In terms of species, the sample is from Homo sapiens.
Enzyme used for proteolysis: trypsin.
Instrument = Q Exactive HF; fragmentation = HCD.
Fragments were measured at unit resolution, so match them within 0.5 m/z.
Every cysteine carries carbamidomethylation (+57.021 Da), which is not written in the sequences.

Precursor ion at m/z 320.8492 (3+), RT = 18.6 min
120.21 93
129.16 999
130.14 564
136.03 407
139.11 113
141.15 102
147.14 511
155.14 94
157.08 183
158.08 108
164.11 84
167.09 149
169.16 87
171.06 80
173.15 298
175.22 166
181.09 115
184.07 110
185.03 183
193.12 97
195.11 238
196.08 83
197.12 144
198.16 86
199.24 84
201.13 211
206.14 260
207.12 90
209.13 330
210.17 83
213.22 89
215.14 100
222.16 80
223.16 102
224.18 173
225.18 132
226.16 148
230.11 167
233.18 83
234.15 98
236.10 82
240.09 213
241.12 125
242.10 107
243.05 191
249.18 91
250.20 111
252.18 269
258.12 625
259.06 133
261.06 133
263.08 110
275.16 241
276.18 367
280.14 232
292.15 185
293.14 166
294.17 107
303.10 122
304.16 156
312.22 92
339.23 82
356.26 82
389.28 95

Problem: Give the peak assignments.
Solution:
m/z 147.14: y1 +K
m/z 276.18: y2 +E
m/z 389.28: y3 +L
m/z 356.26: b3 +NKL
m/z 129.16: y1-H2O

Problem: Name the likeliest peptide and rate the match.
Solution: NKLESLEK - 98%